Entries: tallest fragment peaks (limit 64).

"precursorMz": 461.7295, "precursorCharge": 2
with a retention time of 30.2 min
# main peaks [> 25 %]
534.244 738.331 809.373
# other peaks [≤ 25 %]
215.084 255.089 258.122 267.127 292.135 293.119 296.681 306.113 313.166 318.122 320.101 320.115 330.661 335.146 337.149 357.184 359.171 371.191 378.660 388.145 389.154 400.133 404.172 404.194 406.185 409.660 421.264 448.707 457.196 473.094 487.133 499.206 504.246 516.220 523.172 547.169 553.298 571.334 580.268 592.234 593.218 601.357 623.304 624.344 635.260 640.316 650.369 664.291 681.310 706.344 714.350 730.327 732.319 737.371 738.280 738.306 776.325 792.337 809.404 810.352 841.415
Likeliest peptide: IAGFQAC(+57.02)R (confidence 99%)
Modified residues: carbamidomethylation on C7
Calculated mass: 921.4491 Da
Matched intensity: 62%
Bonds covered: 6 of 7
What each peak is: 318.122: y2-NH3; 335.146: y2; 389.154: y3-NH3; 406.185: y3; 534.244: y4; 681.310: y5; 730.327: b7-H2O; 738.331: y6; 792.337: y7-NH3; 809.373: y7

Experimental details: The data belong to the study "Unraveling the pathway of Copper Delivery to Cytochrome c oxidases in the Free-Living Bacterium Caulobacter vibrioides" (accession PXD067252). The sample derives from Caulobacter vibrioides NA1000. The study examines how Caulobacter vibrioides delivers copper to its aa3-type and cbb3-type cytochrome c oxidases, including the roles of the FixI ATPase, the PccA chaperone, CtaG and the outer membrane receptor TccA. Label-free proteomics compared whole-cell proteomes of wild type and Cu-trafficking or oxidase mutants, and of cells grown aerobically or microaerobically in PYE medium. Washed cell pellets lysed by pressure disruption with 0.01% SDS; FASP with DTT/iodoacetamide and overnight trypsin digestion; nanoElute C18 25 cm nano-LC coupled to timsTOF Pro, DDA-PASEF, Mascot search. Conditions of this sample: strain: NA1000; material: whole cells. Enzyme: trypsin. Instrument for these spectra: timsTOF Pro.